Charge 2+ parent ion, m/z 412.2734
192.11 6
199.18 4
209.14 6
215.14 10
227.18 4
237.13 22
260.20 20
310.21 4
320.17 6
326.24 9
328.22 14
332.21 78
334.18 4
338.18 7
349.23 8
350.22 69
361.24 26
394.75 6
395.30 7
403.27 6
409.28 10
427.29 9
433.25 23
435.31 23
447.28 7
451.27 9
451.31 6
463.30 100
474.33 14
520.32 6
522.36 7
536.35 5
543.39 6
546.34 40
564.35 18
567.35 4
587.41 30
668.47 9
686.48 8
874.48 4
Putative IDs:
#1 HVLLTIK | 65%
#2 HVITLLK | 10%
Assigned peaks (first sequence):
| m/z | ion |
|---|---|
| 199.18 | internal LL-CO |
| 209.14 | a2 |
| 215.14 | internal LT |
| 227.18 | internal LL |
| 237.13 | b2 |
| 260.20 | y2 |
| 326.24 | internal VLL |
| 332.21 | b3-H2O |
| 350.22 | b3 |
| 361.24 | y3 |
| 403.27 | prec-H2O²⁺ |
| 427.29 | internal VLLT |
| 435.31 | a4 |
| 463.30 | b4 |
| 474.33 | y4 |
| 536.35 | a5 |
| 546.34 | b5-H2O |
| 564.35 | b5 |
| 587.41 | y5 |
| 668.47 | y6-H2O |
| 686.48 | y6 |

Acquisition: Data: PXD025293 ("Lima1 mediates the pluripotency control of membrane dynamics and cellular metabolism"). The sample was prepared from Mus musculus. The protease here was trypsin. Data were collected on timsTOF Pro. Fragments with a clear isotope pattern were recalculated as singly charged ions.